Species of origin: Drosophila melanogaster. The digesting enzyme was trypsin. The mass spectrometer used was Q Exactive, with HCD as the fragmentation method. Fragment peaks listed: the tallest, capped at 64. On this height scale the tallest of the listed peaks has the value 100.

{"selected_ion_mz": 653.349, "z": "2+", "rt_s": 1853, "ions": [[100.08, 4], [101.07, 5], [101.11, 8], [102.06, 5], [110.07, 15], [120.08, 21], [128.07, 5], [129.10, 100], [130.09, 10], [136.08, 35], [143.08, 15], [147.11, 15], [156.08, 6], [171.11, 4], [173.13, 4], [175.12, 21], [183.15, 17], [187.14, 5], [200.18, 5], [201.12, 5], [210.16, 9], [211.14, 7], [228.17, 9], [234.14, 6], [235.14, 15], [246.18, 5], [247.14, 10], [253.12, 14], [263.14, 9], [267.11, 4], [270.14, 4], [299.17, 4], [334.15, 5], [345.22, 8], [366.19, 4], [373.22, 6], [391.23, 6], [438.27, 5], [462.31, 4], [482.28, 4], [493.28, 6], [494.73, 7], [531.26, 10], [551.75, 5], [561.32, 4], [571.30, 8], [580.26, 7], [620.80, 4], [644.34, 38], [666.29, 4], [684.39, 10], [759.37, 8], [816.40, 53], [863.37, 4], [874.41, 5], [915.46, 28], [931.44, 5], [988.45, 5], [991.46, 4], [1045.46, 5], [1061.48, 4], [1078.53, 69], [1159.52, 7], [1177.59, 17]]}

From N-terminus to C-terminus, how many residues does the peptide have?
It contains 12 residues.

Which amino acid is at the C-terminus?
R (arginine).

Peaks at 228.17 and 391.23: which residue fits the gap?
A residue mass of 163.06, that of tyrosine (Y), matches the observed gap of 163.06.

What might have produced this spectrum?
1. KVYVGDLGNNAR (almost certain)

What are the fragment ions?
y(10) = 1078.53 | y(8) = 816.40 | y(6) = 644.34 | Imm-Y = 136.08 | y(9) = 915.46 | y(1) = 175.12 | y(11) = 1177.59 | internal-VY-CO = 235.14 | y(5) = 531.26 | b(2) = 228.17 | internal-VY = 263.14 | b(2)-H2O = 210.16 | a(1) = 101.11 | y(7) = 759.37 | b(2)-NH3 = 211.14 | b(3) = 391.23 | b(3)-H2O = 373.22 | a(2) = 200.18 | internal-LG = 171.11

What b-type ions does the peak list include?
b2 and b3.

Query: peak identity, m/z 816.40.
m/z 816.40 is assigned as y(8), that is, the last 8 residues (GDLGNNAR), charge 1+.